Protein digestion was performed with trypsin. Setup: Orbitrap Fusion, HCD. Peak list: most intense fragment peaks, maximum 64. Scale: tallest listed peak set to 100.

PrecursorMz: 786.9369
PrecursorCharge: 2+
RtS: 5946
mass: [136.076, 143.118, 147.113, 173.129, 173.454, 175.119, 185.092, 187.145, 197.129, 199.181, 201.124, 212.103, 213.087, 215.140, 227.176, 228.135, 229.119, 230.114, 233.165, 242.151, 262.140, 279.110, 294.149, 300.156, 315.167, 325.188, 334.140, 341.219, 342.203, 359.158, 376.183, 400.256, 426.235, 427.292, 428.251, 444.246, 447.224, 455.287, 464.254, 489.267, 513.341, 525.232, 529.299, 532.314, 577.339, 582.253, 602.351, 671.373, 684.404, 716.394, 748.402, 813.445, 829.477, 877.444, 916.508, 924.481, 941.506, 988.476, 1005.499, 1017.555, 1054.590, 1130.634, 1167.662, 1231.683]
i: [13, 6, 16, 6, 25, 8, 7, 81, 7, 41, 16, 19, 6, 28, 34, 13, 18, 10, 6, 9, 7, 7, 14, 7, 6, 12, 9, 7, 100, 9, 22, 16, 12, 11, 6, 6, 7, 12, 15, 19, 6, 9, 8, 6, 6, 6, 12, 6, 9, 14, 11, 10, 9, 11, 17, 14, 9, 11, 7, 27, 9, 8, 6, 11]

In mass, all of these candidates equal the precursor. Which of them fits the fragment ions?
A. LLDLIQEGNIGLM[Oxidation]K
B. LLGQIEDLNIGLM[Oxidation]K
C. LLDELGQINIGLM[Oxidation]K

LLDLIQEGNIGLM[Oxidation]K (A). Matched b and y ions per candidate: 11 for A, 5 for B and 7 for C.

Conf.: 0.99
Explained peaks: y1 at 147.11 | a2 at 199.18 | b2 at 227.18 | y2 at 294.15 | b3 at 342.20 | y4-CH4SO at 400.26 | a4 at 427.29 | y4-NH3 at 447.22 | b4 at 455.29 | y4 at 464.25 | y5-CH4SO at 513.34 | y5 at 577.34 | y7-CH4SO at 684.40 | y7 at 748.40 | y8-CH4SO at 813.45 | y8 at 877.44 | y9-CH4SO at 941.51 | y9-NH3 at 988.48 | y9 at 1005.50 | y10-CH4SO at 1054.59 | y11 at 1231.68
Likely co-fragmented peptide: TIQTLTSLNLLNDK, 2+, precursor 787.44. Ions: b2 at 215.14 | y2 at 262.14 | y3 at 376.18 | b4 at 444.25 | y4 at 489.27 | y5 at 602.35 | y6 at 716.39 | y7 at 829.48 | y8 at 916.51 | y9 at 1017.56